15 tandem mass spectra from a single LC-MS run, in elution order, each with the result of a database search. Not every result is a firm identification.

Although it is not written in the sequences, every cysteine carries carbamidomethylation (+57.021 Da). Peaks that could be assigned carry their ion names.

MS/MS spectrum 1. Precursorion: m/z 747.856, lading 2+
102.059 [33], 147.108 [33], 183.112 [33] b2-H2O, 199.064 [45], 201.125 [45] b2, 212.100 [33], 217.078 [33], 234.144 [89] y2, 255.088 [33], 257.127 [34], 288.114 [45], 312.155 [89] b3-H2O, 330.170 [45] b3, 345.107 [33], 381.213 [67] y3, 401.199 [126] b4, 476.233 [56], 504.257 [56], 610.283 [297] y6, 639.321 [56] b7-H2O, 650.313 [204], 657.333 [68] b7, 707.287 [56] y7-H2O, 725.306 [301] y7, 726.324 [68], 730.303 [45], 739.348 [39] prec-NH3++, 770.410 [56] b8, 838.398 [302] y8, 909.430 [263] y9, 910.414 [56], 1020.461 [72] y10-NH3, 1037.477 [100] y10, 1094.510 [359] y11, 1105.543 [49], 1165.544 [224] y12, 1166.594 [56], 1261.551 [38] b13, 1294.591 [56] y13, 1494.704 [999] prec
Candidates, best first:
* LSEAGQAIDGGDFSK (99%)
Mods: none | Chemical formula: C63H99N17O25 | Explained intensity: 81% | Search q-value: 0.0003

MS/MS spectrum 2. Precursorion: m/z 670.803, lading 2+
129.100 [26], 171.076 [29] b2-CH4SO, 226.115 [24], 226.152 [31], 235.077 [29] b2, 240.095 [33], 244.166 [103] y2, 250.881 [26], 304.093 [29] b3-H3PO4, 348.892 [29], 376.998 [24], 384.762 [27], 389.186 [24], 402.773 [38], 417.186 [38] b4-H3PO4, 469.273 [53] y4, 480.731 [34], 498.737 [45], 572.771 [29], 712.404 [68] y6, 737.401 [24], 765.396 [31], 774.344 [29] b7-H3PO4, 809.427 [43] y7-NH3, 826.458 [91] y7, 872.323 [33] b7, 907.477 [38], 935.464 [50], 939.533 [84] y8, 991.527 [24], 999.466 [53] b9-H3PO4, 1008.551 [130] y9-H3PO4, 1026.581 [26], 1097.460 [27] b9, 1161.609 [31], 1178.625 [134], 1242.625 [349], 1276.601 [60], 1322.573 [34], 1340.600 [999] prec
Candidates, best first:
* SM[Oxidation]S[Phospho]LNSRPQPK (60%)
* S[Phospho]M[Oxidation]SLNSRPQPK (35%)

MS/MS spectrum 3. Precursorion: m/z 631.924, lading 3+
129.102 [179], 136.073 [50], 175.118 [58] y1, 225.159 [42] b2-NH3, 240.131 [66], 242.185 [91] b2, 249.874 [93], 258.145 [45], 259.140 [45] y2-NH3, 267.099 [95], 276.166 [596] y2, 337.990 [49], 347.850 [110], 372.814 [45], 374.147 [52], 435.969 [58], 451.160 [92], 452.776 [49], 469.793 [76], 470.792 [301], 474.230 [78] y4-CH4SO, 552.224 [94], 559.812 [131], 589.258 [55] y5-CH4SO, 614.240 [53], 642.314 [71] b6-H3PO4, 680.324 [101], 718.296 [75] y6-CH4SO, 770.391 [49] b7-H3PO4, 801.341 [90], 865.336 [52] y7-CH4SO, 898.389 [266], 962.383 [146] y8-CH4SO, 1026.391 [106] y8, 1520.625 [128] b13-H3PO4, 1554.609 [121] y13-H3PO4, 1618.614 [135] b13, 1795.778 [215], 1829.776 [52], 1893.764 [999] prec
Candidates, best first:
* KLS[Phospho]DSEKPM[Oxidation]EDM[Oxidation]DTR (45%)
* KLSDS[Phospho]EKPM[Oxidation]EDM[Oxidation]DTR (45%)

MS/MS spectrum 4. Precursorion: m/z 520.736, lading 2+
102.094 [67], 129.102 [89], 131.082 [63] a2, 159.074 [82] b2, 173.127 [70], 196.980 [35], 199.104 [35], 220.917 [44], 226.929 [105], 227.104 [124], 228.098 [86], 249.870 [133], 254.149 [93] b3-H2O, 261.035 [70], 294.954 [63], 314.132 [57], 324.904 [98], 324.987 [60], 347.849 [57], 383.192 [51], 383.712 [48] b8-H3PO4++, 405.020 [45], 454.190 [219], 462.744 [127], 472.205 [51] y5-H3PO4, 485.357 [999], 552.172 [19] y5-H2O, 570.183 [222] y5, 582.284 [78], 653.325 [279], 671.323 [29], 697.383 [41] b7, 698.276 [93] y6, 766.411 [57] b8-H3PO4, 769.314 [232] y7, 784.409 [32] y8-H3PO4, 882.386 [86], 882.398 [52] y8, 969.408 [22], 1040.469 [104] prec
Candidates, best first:
* ASIAKPES[Phospho]SA (70%)
* ASIAKPESS[Phospho]A (25%)

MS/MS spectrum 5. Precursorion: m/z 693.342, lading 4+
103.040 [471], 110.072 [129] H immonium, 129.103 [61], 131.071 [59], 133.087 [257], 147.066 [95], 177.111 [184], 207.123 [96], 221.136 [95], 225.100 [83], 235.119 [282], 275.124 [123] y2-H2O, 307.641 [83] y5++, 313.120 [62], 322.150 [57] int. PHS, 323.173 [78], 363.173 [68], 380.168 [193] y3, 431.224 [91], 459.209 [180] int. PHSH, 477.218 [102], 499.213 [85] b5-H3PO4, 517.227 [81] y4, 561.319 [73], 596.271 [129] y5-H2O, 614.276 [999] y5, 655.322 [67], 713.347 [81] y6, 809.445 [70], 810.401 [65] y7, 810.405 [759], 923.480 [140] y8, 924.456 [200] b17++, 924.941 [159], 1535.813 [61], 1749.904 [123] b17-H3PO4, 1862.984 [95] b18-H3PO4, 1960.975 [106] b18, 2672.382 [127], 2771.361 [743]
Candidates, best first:
* VDS[Phospho]QSSLKPVGHGITFNLPVPHSHH (40%)
* VDSQS[Phospho]SLKPVGHGITFNLPVPHSHH (35%)
* VDSQSS[Phospho]LKPVGHGITFNLPVPHSHH (10%)
* VDSQSSLKPVGHGIT[Phospho]FNLPVPHSHH (5%)

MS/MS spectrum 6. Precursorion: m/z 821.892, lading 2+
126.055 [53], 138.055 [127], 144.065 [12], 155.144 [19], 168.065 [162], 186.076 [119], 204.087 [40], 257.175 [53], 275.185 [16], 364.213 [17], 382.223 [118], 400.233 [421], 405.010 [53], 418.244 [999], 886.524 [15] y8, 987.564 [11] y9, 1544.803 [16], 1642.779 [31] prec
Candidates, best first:
* S[Phospho]NVQM[Oxidation]TPELLSSIK (50%)
* SNVQM[Oxidation]T[Phospho]PELLSSIK (10%)

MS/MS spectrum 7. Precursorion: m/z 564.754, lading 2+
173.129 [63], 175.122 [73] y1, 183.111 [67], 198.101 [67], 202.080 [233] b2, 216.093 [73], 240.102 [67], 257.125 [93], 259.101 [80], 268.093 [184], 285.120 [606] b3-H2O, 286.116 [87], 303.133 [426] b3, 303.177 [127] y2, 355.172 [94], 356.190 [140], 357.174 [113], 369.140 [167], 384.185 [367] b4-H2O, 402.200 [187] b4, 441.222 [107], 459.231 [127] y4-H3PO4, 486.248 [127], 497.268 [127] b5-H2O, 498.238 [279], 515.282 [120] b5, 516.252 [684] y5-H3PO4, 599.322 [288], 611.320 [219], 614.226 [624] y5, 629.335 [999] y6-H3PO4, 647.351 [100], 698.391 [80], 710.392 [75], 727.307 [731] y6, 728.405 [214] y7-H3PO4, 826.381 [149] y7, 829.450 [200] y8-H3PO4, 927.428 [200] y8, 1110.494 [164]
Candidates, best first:
* SNTVLGSS[Phospho]QR (70%)
* SNTVLGS[Phospho]SQR (30%)

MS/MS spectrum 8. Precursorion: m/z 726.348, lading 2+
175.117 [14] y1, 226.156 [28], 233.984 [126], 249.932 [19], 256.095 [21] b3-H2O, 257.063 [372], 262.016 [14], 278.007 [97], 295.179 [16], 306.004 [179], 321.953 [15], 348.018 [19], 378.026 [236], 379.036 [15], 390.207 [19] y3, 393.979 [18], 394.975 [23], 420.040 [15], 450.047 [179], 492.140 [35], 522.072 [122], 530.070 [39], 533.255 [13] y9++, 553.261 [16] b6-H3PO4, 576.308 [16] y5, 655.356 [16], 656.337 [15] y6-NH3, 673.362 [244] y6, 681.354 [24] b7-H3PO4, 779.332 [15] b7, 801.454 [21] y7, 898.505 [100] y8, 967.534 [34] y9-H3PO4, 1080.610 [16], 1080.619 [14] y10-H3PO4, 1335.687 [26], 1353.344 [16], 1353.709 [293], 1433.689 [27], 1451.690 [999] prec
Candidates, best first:
* GSELS[Phospho]PKPSVTNR (99%)
Mods: phosphorylation on S5 | Chemical formula: C57H99N18O24P | Explained intensity: 44% | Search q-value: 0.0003

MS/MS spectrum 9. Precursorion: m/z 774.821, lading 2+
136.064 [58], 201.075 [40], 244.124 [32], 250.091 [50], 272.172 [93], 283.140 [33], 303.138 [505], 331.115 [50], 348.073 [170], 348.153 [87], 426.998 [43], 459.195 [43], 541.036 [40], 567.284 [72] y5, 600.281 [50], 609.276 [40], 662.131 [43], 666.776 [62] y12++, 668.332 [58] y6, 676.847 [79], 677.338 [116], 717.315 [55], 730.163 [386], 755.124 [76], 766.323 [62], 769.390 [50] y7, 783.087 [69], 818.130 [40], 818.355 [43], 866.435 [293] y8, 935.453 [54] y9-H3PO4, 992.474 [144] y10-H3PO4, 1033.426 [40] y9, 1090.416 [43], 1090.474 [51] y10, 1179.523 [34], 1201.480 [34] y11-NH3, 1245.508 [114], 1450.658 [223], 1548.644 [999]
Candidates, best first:
* SENQGS[Phospho]PTTSSFAR (99%)
Mods: phosphorylation on S6 | Chemical formula: C59H94N19O28P | Explained intensity: 19% | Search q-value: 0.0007

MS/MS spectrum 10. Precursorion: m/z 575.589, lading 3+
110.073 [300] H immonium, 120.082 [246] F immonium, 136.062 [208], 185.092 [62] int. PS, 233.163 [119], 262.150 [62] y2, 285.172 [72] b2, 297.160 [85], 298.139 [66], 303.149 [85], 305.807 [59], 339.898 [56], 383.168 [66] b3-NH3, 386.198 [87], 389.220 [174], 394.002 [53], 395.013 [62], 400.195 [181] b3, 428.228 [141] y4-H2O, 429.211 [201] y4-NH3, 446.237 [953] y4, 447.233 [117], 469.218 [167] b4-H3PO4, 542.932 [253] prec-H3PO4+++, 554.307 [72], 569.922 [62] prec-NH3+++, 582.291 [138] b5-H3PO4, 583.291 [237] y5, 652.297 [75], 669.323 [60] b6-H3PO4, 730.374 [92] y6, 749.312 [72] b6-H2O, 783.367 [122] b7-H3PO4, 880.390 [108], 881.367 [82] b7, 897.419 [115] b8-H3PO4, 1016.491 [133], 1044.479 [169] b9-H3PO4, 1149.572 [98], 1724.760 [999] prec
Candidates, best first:
* RQDS[Phospho]LSNNFHPSSR (95%)
* RQDSLS[Phospho]NNFHPSSR (5%)
Mods: phosphorylation on S4 | Chemical formula: C67H106N25O27P | Explained intensity: 75%

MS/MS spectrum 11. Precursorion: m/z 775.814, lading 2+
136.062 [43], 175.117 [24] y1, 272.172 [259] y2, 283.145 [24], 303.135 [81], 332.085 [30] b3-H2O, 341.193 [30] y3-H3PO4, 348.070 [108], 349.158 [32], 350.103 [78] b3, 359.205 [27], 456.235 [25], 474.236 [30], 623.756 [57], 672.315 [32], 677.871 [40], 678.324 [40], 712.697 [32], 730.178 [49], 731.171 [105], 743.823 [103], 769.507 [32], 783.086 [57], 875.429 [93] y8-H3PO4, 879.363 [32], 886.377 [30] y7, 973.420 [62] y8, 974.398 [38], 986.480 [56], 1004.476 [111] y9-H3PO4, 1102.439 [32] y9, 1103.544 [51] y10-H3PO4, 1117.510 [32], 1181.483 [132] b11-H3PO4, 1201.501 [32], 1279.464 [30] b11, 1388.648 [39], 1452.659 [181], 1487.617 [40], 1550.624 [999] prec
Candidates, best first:
* DSM[Oxidation]VESGFKDS[Phospho]PR (55%)
* DSM[Oxidation]VES[Phospho]GFKDSPR (45%)

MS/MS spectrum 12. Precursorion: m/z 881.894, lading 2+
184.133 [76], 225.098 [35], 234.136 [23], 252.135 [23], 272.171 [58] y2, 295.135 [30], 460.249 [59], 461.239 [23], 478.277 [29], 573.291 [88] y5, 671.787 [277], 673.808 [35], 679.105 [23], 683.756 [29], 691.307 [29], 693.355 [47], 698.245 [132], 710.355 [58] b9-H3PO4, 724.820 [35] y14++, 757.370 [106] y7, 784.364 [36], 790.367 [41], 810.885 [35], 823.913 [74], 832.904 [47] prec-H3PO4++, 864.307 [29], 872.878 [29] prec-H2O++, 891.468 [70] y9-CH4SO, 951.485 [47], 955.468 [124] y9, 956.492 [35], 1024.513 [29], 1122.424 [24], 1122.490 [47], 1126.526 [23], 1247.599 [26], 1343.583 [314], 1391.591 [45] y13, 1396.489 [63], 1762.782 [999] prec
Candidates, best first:
* AGVSGPATS[Phospho]PTPSPGM[Oxidation]PR (75%)
* AGVSGPAT[Phospho]SPTPSPGM[Oxidation]PR (15%)

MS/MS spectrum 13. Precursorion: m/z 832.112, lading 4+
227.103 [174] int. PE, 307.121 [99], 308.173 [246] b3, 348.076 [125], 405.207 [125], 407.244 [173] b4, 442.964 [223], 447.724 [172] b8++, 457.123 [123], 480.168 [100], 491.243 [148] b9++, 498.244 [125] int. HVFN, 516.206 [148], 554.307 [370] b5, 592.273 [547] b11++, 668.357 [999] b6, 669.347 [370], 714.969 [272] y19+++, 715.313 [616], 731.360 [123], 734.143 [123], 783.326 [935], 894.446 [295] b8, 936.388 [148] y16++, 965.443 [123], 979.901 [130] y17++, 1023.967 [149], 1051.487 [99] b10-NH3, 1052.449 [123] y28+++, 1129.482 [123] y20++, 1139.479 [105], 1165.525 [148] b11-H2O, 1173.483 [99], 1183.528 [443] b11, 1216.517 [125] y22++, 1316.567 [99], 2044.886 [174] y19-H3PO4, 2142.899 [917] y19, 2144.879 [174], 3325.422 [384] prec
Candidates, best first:
* AVHVFNPESSDPSSSNQQNEDEVSSRS[Phospho]PSK (55%)
* AVHVFNPESSDPSSSNQQNEDEVSSRSPS[Phospho]K (15%)
* AVHVFNPESSDPSSSNQQNEDEVS[Phospho]SRSPSK (10%)
* AVHVFNPESSDPSSSNQQNEDEVSS[Phospho]RSPSK (5%)

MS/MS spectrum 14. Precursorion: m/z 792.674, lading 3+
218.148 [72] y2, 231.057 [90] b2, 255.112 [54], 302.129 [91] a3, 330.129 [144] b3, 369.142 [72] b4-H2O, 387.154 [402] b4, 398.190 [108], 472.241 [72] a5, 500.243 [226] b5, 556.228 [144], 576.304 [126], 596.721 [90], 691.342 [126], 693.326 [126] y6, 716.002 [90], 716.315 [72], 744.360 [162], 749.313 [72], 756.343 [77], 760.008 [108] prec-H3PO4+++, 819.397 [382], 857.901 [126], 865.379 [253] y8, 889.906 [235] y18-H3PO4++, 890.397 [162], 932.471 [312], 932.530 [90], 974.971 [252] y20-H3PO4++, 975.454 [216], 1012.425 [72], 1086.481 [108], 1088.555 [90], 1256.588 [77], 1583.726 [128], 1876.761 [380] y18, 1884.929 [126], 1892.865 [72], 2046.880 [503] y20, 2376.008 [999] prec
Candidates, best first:
* DDVGISS[Phospho]GSGTRGELGDM[Oxidation]AEQAK (35%)
* DDVGISSGS[Phospho]GTRGELGDM[Oxidation]AEQAK (30%)
* DDVGISSGSGT[Phospho]RGELGDM[Oxidation]AEQAK (15%)
* DDVGIS[Phospho]SGSGTRGELGDM[Oxidation]AEQAK (10%)

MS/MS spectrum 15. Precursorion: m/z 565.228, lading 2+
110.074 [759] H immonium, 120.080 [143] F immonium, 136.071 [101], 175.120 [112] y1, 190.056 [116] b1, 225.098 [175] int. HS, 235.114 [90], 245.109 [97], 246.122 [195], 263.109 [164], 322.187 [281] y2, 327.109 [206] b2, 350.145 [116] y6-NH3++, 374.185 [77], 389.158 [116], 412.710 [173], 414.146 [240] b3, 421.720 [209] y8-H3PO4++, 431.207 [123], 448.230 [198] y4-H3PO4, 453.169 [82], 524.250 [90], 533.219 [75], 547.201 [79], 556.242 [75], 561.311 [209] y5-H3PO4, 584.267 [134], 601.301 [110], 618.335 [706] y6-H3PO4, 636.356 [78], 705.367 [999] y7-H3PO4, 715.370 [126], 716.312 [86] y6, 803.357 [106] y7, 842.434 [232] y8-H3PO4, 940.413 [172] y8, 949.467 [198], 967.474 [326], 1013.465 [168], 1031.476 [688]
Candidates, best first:
* [Acetyl]-M[Oxidation]HSGLGS[Phospho]FR (99%)
Mods: acetylation on the N-terminus, oxidation on M1 and phosphorylation on S7 | Chemical formula: C44H69N14O17PS | Explained intensity: 60%

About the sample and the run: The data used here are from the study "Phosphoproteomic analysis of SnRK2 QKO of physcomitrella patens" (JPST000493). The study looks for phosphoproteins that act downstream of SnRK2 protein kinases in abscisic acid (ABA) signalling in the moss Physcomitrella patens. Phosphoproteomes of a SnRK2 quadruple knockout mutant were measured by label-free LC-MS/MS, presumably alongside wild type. Experimental condition: organism: Physcomitrella patens. Digestion of the proteins employed trypsin. Instrument used: TripleTOF 5600.